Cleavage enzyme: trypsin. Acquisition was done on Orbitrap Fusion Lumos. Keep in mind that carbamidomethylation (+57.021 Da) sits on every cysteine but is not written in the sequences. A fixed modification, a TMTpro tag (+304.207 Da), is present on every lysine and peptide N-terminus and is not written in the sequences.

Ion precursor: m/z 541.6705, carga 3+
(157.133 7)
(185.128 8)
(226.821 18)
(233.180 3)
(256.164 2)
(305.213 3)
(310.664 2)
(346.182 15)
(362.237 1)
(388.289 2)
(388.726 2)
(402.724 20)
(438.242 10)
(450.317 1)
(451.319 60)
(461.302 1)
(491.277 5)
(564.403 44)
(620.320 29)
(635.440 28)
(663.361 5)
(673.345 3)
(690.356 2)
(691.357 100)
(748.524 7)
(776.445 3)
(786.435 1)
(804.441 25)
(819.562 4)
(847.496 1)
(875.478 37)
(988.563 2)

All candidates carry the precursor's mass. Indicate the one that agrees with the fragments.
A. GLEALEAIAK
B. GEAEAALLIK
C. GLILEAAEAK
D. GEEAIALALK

D = GEEAIALALK. Count the b and y ions that match: 4 for A, 5 for B, 2 for C and 12 for D.

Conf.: near certain
Fragment ions:
| m/z | ion |
|---|---|
| 691.357 | b4 |
| 451.319 | y1 |
| 564.403 | y2 |
| 875.478 | b6 |
| 620.320 | b3 |
| 635.440 | y3 |
| 804.441 | b5 |
| 185.128 | int AI |
| 157.133 | int AI-CO |
| 748.524 | y4 |
| 663.361 | a4 |
| 491.277 | b2 |
| 819.562 | y5 |
| 776.445 | a5 |
| 673.345 | b4-H2O |
| 305.213 | tag ion |
| 256.164 | int AIA |
| 988.563 | b7 |
| 362.237 | b1 |
| 786.435 | b5-H2O |